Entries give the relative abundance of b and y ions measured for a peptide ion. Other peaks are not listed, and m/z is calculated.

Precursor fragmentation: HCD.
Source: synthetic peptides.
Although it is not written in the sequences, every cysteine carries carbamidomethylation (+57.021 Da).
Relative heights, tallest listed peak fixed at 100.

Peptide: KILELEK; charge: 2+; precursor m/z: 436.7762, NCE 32
147.1128 = 40 [y1]
242.1863 = 7 [b2]
276.1554 = 25 [y2]
355.2704 = 3 [b3]
389.2395 = 36 [y3]
484.3130 = 5 [b4]
518.2820 = 22 [y4]
597.3970 = 6 [b5]
631.3661 = 100 [y5]
726.4396 = 6 [b6]
744.4502 = 66 [y6]

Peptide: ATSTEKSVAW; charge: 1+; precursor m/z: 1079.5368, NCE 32
173.0921 = 9 [b2]
361.1718 = 7 [b4]
490.2144 = 31 [b5]
590.3297 = 34 [y5]
618.3093 = 28 [b6]
705.3414 = 100 [b7]
719.3723 = 7 [y6]
804.4098 = 65 [b8]
875.4469 = 58 [b9]

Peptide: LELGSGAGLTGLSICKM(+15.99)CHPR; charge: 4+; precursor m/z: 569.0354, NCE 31
175.1190 = 13 [y1]
205.1190 = 5 [y3^2]
243.1339 = 96 [b2]
272.1717 = 22 [y2]
356.2180 = 8 [b3]
458.8861 = 5 [y11^3]
492.5687 = 16 [y12^3]
557.2930 = 16 [b6]
559.2568 = 7 [y8^2]
591.9567 = 7 [y16^3]
602.7728 = 35 [y9^2]
659.3149 = 17 [y10^2]
685.3515 = 26 [b8]
687.8256 = 64 [y11^2]
738.3494 = 100 [y12^2]
794.8915 = 11 [y13^2]
823.4022 = 62 [y14^2]
858.9208 = 16 [y15^2]
887.4315 = 9 [y16^2]
930.9475 = 14 [y17^2]
959.4583 = 30 [y18^2]
1004.4223 = 9 [y7]

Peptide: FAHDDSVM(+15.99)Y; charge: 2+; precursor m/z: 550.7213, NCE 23
182.0812 = 59 [y1]
219.1128 = 1 [b2]
329.1166 = 69 [y2]
356.1717 = 4 [b3]
386.6667 = 12 [b7^2]
428.1850 = 29 [y3]
460.1844 = 74 [b8^2]
471.1987 = 2 [b4]
586.2256 = 6 [b5]
673.2576 = 12 [b6]
772.3260 = 100 [b7]
882.3298 = 1 [y7]
919.3615 = 84 [b8]

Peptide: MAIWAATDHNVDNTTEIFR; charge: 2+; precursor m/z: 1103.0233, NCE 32
175.1190 = 35 [y1]
203.0849 = 74 [b2]
316.1689 = 68 [b3]
322.1874 = 21 [y2]
435.2714 = 27 [y3]
502.2483 = 43 [b4]
573.2853 = 48 [b5]
644.3225 = 23 [b6]
665.3617 = 18 [y5]
673.3284 = 21 [y11^2]
766.4094 = 15 [y6]
781.3657 = 12 [y13^2]
816.8843 = 41 [y14^2]
852.4028 = 42 [y15^2]
880.4523 = 100 [y7]
945.4424 = 63 [y16^2]
995.4792 = 61 [y8]
997.4560 = 18 [b9]
1001.9845 = 19 [y17^2]
1037.5031 = 18 [y18^2]
1111.4989 = 14 [b10]
1208.5906 = 65 [y10]
1210.5674 = 11 [b11]
1325.5942 = 18 [b12]
1345.6495 = 98 [y11]
1460.6764 = 38 [y12]
1561.7241 = 64 [y13]
1632.7612 = 68 [y14]
1703.7983 = 47 [y15]
1889.8777 = 11 [y16]

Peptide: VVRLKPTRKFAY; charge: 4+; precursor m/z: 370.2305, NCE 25
178.1263 = 1 [b3^2]
182.0812 = 10 [y1]
199.1441 = 1 [b2]
253.1183 = 1 [y2]
294.8326 = 2 [y7^3]
298.7158 = 2 [b5^2]
347.2421 = 1 [b6^2]
355.2452 = 2 [b3]
393.2189 = 1 [y6^2]
409.2679 = 2 [b10^3]
427.2593 = 14 [y10^3]
432.9470 = 19 [b11^3]
441.7452 = 24 [y7^2]
460.2821 = 100 [y11^3]
468.3293 = 2 [b4]
505.7927 = 1 [y8^2]
528.2817 = 1 [y4]
539.8640 = 1 [b9^2]
562.3348 = 1 [y9^2]
596.4243 = 3 [b5]
613.3983 = 1 [b10^2]
684.3828 = 1 [y5]
785.4304 = 1 [y6]
882.4832 = 1 [y7]

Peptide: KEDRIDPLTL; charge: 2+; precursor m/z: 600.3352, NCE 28
132.1019 = 9 [y1]
233.1496 = 71 [y2]
258.1448 = 2 [b2]
321.6821 = 1 [b5^2]
346.2336 = 1 [y3]
373.1718 = 3 [b3]
379.1956 = 13 [b6^2]
427.7220 = 15 [b7^2]
443.2864 = 39 [y4]
484.2640 = 85 [b8^2]
529.2729 = 4 [b4]
534.7878 = 100 [b9^2]
558.3134 = 1 [y5]
642.3569 = 4 [b5]
757.3839 = 93 [b6]
827.4985 = 4 [y7]
854.4366 = 6 [b7]
942.5255 = 6 [y8]
967.5208 = 57 [b8]
1068.5684 = 5 [b9]
1071.5681 = 12 [y9]

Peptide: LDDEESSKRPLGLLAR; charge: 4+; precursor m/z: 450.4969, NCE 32
175.1190 = 12 [y1]
229.1183 = 6 [b2]
246.1561 = 2 [y2]
359.2401 = 4 [y3]
370.2449 = 2 [y7^2]
399.9191 = 4 [y11^3]
442.9333 = 6 [y12^3]
448.2954 = 7 [y8^2]
485.9474 = 16 [y13^3]
512.3429 = 7 [y9^2]
518.6105 = 7 [b14^3]
524.2898 = 44 [y14^3]
529.3456 = 2 [y5]
542.2896 = 2 [b15^3]
555.8589 = 16 [y10^2]
562.6321 = 100 [y15^3]
599.3749 = 55 [y11^2]
663.8962 = 42 [y12^2]
728.4175 = 18 [y13^2]
739.4825 = 6 [y7]
785.9310 = 2 [y14^2]

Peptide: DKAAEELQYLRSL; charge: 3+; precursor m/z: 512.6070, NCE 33
132.1019 = 6 [y1]
219.1339 = 5 [y2]
244.1292 = 7 [b2]
244.6632 = 1 [y4^2]
258.1266 = 1 [b5^2]
315.1663 = 5 [b3]
322.6479 = 5 [b6^2]
326.1949 = 7 [y5^2]
375.2350 = 27 [y3]
379.1900 = 2 [b7^2]
386.2034 = 8 [b4]
390.2242 = 2 [y6^2]
443.2193 = 2 [b8^2]
446.7662 = 1 [y7^2]
488.3191 = 48 [y4]
515.2460 = 14 [b5]
524.7509 = 1 [b9^2]
644.2886 = 52 [b6]
651.3824 = 100 [y5]
659.3435 = 1 [b11^2]
702.8595 = 1 [b12^2]
757.3727 = 13 [b7]
779.4410 = 37 [y6]
885.4312 = 5 [b8]
892.5251 = 2 [y7]
1048.4945 = 1 [b9]

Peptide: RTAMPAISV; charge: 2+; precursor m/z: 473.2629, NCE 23
118.0863 = 11 [y1]
205.1183 = 76 [y2]
279.1469 = 4 [b5^2]
314.6654 = 7 [b6^2]
318.2024 = 4 [y3]
329.1932 = 1 [b3]
371.2074 = 11 [b7^2]
414.7234 = 20 [b8^2]
460.2337 = 13 [b4]
486.2922 = 4 [y5]
557.2864 = 1 [b5]
628.3235 = 60 [b6]
741.4076 = 100 [b7]
828.4396 = 16 [b8]

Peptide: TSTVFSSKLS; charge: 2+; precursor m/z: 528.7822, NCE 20
106.0499 = 8 [y1]
189.0870 = 26 [b2]
219.1339 = 13 [y2]
290.1347 = 12 [b3]
334.6843 = 2 [y6^2]
347.2289 = 5 [y3]
384.2185 = 2 [y7^2]
389.2031 = 25 [b4]
419.7189 = 11 [b8^2]
434.7424 = 18 [y8^2]
476.2609 = 24 [b9^2]
478.2584 = 2 [y9^2]
521.2930 = 37 [y5]
536.2715 = 8 [b5]
623.3035 = 3 [b6]
668.3614 = 100 [y6]
710.3356 = 2 [b7]
767.4298 = 20 [y7]
838.4305 = 17 [b8]
868.4775 = 26 [y8]
951.5146 = 11 [b9]
955.5095 = 2 [y9]

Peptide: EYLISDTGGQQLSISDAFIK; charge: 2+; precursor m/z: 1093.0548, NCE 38
147.1128 = 11 [y1]
260.1969 = 16 [y2]
293.1132 = 100 [b2]
406.1973 = 29 [b3]
407.2653 = 8 [y3]
478.3024 = 18 [y4]
593.3293 = 10 [y5]
680.3614 = 24 [y6]
793.4454 = 9 [y7]
880.4775 = 23 [y8]
993.5615 = 12 [y9]
1306.7002 = 2 [y12]
1363.7216 = 3 [y13]